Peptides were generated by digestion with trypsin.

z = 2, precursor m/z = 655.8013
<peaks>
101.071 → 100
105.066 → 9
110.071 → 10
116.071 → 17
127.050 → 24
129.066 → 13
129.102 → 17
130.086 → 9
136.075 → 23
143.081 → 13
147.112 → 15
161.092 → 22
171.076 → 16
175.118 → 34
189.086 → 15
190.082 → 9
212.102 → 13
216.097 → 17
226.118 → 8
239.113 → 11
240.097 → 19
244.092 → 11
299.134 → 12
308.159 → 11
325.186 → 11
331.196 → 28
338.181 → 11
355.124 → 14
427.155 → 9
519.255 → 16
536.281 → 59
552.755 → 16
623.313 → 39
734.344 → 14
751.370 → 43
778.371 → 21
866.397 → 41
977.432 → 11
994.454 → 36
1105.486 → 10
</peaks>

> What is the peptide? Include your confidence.
1) TSQQDQSPTYR	0.99

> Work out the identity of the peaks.
101.071 [Imm-Q], 136.075 [Imm-Y], 161.092 [a(2)+], 171.076 [b(2)-H2O+], 175.118 [y(1)+], 189.086 [b(2)+], 216.097 [int. SQ], 244.092 [int. QD], 299.134 [b(3)-H2O+], 338.181 [y(2)+], 519.255 [y(4)-NH3+], 536.281 [y(4)+], 552.755 [y(9)-H2O++], 623.313 [y(5)+], 734.344 [y(6)-NH3+], 751.370 [y(6)+], 866.397 [y(7)+], 977.432 [y(8)-NH3+], 994.454 [y(8)+], 1105.486 [y(9)-NH3+]